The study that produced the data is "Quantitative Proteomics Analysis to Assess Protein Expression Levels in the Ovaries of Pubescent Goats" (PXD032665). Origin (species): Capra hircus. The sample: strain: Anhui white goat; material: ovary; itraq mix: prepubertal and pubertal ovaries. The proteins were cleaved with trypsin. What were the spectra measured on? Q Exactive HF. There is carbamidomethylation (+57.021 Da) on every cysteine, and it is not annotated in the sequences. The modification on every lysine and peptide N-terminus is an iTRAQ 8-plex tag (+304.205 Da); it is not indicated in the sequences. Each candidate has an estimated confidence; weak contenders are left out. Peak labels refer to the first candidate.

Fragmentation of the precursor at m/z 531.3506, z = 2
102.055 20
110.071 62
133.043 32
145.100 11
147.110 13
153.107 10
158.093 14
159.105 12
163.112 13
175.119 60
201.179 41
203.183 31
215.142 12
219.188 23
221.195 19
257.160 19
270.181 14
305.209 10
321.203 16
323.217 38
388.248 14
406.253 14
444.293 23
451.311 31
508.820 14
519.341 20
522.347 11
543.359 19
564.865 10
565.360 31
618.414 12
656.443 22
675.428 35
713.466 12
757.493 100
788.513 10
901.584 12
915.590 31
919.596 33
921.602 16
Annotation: 175.12 y(1), 444.29 y(4), 543.36 y(5), 656.44 y(6), 406.25 b(1), 519.34 b(2), 618.41 b(3), 675.43 b(4), 788.51 b(5), 158.09 y(1)-NH3, 257.16 y(2)-NH3, 522.35 precursor-H2O++, 270.18 int. LVG, 305.21 intact tag
Best candidate: TLVGLVR
Conf.: 99%
Monoisotopic mass: 1060.6911 Da | Share of listed intensity explained: 30% | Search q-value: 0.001 | Residues the ladder does not order: none